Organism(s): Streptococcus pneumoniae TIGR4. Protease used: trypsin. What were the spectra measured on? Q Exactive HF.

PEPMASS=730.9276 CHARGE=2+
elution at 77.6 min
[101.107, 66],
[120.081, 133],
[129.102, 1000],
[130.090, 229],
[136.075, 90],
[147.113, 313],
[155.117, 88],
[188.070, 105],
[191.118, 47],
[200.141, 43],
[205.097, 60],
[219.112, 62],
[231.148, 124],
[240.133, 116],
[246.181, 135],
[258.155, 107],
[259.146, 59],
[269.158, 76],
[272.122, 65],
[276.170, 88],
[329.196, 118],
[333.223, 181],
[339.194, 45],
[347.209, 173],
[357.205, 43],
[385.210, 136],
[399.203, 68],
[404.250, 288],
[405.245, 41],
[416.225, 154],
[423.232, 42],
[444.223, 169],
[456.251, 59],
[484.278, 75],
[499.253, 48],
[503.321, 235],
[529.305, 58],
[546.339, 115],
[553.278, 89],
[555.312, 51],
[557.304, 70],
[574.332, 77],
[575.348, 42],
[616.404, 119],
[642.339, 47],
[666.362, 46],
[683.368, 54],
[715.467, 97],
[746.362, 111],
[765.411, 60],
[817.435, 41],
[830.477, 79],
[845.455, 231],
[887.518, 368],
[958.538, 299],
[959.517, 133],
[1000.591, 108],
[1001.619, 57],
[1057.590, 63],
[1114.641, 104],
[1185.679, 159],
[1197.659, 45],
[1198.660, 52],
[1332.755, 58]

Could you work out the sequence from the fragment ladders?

Neutral precursor mass: 1459.841 Da, from m/z 730.9276 at charge 2+.

Reading the y ions from the C-terminus, with water plus a proton (19.018) as the start:
y1 147.113: +128.095 = K
y2 246.181: +99.068 = V
y4 404.250: +158.069 = a mass that would fit A + S, or G + T
y5 503.321: +99.071 = V
y6 616.404: +113.083 = L/I
y7 715.467: +99.063 = V
y9 887.518: +172.051 = a mass that would fit D + G
y10 1000.591: +113.073 = L/I
y11 1114.641: +114.050 = N
y12 1185.679: +71.038 = A
y13 1332.755: +147.076 = F
Last y -> MH+ (whole peptide): 128.09 = K

b ladder, starting at 1.007 for a proton, read from the N-terminus:
b2 276.170: +275.163 = a mass that would fit F + K
b3 347.209: +71.039 = A
b5 574.332: +227.123 = a mass that would fit A + R, or L/I + N, or Q + V
b(n) 845.455: +271.123 = a mass that would fit D + R
b(n) 958.538: +113.083 = L/I
b(n) 1057.590: +99.052 = V

Partial sequence: KFANL{172.051}VLV{158.069}VK. Each L may be isoleucine.

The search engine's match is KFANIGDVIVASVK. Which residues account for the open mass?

The gap of 172.051 is GD, calculated 172.048.
The gap of 158.069 is AS, calculated 158.069.
Peptide mass: 1459.840 Da (calculated).

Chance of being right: 99%
Fragment matches: 147.11 y(1); 246.18 y(2); 404.25 y(4); 503.32 y(5); 616.40 y(6); 715.47 y(7); 887.52 y(9); 1000.59 y(10); 1114.64 y(11); 1185.68 y(12); 1332.76 y(13); 276.17 b(2); 347.21 b(3); 574.33 b(5); 845.46 b(8); 423.23 b(8)²⁺; 958.54 b(9); 1057.59 b(10); 529.31 b(10)²⁺; 129.10 y(1)-H2O; 258.16 b(2)-H2O; 259.15 b(2)-NH3; 329.20 b(3)-H2O; 444.22 b(4)-NH3; 557.30 b(5)-NH3; 1197.66 b(12)-H2O; 1198.66 b(12)-NH3; 101.11 a(1); 546.34 a(5); 191.12 internal FA-CO; 219.11 internal FA; 272.12 internal GDV; 385.21 internal IGDV; 120.08 imm(F)